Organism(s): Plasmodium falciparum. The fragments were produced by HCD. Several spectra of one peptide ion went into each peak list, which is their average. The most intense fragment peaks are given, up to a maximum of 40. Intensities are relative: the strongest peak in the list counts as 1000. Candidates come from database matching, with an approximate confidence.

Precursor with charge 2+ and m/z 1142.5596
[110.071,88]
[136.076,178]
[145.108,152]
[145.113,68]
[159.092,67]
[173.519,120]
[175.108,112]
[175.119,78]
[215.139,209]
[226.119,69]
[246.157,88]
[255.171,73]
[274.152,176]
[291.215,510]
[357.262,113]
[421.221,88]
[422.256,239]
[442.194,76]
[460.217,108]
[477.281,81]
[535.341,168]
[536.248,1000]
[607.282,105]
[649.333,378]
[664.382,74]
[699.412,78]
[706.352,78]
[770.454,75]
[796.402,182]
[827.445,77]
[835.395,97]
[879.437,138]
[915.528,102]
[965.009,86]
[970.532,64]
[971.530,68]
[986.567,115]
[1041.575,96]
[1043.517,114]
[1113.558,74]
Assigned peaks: 291.215 is y1 +K[iTRAQ4plex] | 422.256 is y2 +M | 535.341 is y3 +I | 664.382 is y4 +E | 827.445 is y5 +Y | 1043.517 is y7 +SE | 274.152 is b1 +[iTRAQ4plex]-E | 421.221 is b2 +F | 536.248 is b3 +D | 649.333 is b4 +I | 796.402 is b5 +F | 879.437 is b6-H2O | 246.157 is a1 | 136.076 is Imm-Y | 145.108 is intact tag
Ranking: {"[iTRAQ4plex]-EFDIFTMNVSEYEIMK[iTRAQ4plex]": 0.99}
Backbone bonds with an ion: 11 of 15; Residues whose order the peaks leave open: T6-V9, S10-E11